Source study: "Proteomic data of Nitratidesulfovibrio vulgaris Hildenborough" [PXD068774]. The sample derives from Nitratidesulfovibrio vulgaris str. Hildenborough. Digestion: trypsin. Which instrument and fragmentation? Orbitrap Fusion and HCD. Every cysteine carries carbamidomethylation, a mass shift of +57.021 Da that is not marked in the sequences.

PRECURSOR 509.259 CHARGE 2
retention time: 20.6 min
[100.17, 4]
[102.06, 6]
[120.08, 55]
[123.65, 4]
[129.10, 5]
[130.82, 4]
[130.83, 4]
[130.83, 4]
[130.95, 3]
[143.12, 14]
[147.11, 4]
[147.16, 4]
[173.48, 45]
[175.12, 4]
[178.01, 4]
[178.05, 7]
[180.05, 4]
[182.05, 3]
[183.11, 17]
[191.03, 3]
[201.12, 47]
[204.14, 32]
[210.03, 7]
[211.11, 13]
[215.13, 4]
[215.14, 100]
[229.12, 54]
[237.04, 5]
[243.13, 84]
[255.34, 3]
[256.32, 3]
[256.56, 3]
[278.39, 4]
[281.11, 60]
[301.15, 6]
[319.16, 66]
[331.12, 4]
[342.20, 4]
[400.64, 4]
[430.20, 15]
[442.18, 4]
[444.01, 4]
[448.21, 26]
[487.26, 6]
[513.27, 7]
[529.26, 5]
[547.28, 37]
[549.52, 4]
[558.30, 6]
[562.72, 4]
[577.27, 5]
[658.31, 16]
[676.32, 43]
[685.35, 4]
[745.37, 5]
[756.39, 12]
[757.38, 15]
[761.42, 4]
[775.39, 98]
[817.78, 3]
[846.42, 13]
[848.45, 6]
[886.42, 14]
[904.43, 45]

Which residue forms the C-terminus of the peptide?
Lysine, i.e. K.

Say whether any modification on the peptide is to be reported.
Yes (deamidation on N7).

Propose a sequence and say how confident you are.
IEVEVEN(deam)GK, probability 0.99

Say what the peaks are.
215.14 → a2
775.39 → y7
243.13 → b2
319.16 → y3
229.12 → internal EV
201.12 → internal EV-CO
904.43 → y8
676.32 → y6
547.28 → y5
204.14 → y2
448.21 → y4
658.31 → y6-H2O
430.20 → y4-H2O
757.38 → y7-H2O
886.42 → y8-H2O
211.11 → internal EV-H2O
301.15 → y3-H2O
102.06 → immonium E
129.10 → y1-H2O
529.26 → y5-H2O
147.11 → y1
342.20 → b3

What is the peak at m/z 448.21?
m/z: 448.21 | Ion: y4 | Description: the last 4 residues (ENGK), charge 1+